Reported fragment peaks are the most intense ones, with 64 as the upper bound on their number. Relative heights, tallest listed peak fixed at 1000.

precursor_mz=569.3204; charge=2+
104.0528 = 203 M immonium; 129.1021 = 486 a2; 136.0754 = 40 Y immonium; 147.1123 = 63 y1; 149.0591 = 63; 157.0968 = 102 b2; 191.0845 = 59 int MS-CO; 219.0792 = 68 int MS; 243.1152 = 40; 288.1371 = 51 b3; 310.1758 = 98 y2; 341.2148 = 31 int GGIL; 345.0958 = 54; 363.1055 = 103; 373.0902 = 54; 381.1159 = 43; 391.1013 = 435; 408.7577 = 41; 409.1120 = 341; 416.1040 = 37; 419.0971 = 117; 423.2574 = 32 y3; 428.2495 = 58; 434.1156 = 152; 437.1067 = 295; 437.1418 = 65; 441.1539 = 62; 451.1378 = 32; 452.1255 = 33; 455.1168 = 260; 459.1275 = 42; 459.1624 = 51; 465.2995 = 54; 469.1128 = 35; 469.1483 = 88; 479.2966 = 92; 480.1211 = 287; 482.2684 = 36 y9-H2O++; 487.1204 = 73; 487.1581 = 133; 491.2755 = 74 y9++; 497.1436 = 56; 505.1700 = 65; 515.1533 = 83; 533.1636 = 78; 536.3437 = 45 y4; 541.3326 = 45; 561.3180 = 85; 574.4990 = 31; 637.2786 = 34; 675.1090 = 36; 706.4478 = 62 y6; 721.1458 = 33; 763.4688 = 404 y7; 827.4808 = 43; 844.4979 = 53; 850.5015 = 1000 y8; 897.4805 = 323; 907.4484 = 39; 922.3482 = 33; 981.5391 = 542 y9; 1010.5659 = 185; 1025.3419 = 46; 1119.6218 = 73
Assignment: GVMSGGILIYK (confident)
PTMs: none
Monoisotopic mass: 1136.6264 Da
Error: -0.1 ppm
Protein match: Tyrosine-protein phosphatase non-receptor type 4 (PTPN4, P29074)
Organism: Homo sapiens
Observed mass: 1136.626 Da

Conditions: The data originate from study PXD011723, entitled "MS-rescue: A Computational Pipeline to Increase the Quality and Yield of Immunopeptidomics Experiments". Organism of origin: Homo sapiens. Recorded for this sample: strain: Jurkat; material: cells; health: T-cell acute lymphoblastic leukemia; treatment: lysis with Triton X-100; dose: 0.113% (w/v); detergent concentration: high relative to critical micelle concentration; extract: HLA class I immunoprecipitation (W6/32); fraction: pooled odd fractions. The analysis was done without digesting the sample with a protease. The peptides were measured on Orbitrap Fusion Lumos.